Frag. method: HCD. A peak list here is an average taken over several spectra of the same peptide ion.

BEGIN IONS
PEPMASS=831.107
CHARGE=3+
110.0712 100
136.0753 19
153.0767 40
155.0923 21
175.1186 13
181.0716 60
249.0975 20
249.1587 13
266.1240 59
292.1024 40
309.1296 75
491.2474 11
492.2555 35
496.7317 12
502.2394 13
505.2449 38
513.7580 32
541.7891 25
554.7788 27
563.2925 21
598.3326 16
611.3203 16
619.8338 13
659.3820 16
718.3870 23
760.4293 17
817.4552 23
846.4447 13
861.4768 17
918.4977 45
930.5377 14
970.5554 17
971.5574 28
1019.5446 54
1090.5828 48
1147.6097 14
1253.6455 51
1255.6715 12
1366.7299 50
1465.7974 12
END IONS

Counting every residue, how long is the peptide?
22 residues long.

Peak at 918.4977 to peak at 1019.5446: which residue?
Between the peaks lies a gap of 101.0469, matching threonine (T), for which the residue mass is 101.0477.

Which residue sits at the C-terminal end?
Residue: arginine (R).

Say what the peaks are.
175.1186 is y1+; 659.3820 is y6+; 760.4293 is y7+; 861.4768 is y8+; 918.4977 is y9+; 1019.5446 is y10+; 1090.5828 is y11+; 1253.6455 is y12+; 1366.7299 is y13+; 1465.7974 is y14+; 181.0716 is b1+; 309.1296 is b2+; 513.7580 is b8++; 563.2925 is b9++; 619.8338 is b10++; 1147.6097 is y21-NH3++; 292.1024 is b2-NH3+; 502.2394 is b4-NH3+; 505.2449 is b8-NH3++; 554.7788 is b9-NH3++; 611.3203 is b10-NH3++; 153.0767 is a1+; 266.1240 is int(QH); 718.3870 is int(PLLEQH); 110.0712 is immonium H; 136.0753 is immonium Y

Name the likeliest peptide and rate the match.
(+43.01)-HQPLLEQHVLYATGTTGNLISR
Est. probability: 99%
Runners-up: n/a

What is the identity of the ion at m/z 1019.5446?
The m/z 1019.5446 peak is y10+, meaning the last 10 residues (TGTTGNLISR), charge 1+.